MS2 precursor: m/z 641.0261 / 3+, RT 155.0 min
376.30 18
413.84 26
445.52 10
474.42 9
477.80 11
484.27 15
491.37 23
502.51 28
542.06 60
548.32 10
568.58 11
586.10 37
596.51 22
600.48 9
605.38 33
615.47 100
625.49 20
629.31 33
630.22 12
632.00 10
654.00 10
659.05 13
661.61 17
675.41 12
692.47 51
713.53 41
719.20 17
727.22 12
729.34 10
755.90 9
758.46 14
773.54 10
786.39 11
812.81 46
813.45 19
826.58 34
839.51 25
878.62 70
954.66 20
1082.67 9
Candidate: [+229.1629]-C[+57.0215]PLLLQQFSNDK[+229.1629] - very strong
Mods: a TMT 6/10/11-plex tag on the N-terminus, carbamidomethylation on C1 and a TMT 6/10/11-plex tag on K12; Cleavages seen: 9 of 11; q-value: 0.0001; Protein match: Histone-lysine N-methyltransferase SUV39H2 (SUV39H2, Q9H5I1); Position in protein: 86-97; Stretches of unproven order: C1-L3
Peak annotations: y1 = 376.30, b6 2+ = 477.80, y6 2+ = 484.27, y2 = 491.37, b7 2+ = 542.06, y7 2+ = 548.32, b3 = 600.48, y3 = 605.38, b8 2+ = 615.47, b9 2+ = 659.05, y9 2+ = 661.61, y4-NH3 = 675.41, y4 = 692.47, b4 = 713.53, b11 2+ = 773.54, b5 = 826.58, y5 = 839.51, b6 = 954.66, b7 = 1082.67

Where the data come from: Biological source: Homo sapiens. Experimental condition: run type: fraction series; strain: Jurkat; material: cells; health: T-cell acute lymphoblastic leukemia cell line; time: 4 hours; tmt channels: vehicle (DMSO) x3, ALV1 1 µM, ALV2 1 µM; fraction: 12. Digestion protease: trypsin. The spectra come from Orbitrap Fusion Lumos, and fragmentation was by CID. Low-resolution MS/MS; allow 0.5 m/z on fragment masses.